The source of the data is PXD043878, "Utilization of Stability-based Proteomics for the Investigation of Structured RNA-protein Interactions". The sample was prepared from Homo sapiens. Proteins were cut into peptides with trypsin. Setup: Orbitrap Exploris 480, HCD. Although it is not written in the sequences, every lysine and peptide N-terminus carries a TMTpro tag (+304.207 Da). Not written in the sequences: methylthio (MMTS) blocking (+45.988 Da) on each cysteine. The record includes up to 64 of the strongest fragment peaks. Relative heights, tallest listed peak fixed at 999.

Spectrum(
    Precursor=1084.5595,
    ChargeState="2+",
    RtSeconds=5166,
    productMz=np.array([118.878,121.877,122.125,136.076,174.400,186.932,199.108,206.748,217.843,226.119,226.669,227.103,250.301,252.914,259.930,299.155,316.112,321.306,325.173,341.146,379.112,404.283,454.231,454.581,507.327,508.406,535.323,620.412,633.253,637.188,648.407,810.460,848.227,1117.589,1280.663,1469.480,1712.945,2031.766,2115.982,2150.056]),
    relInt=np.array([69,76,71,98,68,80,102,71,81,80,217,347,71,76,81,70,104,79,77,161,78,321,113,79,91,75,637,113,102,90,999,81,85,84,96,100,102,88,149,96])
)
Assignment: VMIPQDEYPEINFVGL
Confidence: likely, 65%
Next best: another sequence or form - unlikely, 35%
Neutral mass: 2167.104 Da
Interpreted peaks: 404.28: b1; 535.32: b2; 648.41: b3; 1117.59: b7; 1280.66: b8; 507.33: a2; 620.41: a3; 199.11: internal PE-CO; 226.12: internal PQ; 227.10: internal PE; 341.15: internal PQD; 454.23: internal IPQD; 633.25: internal PQDEY; 136.08: imm Y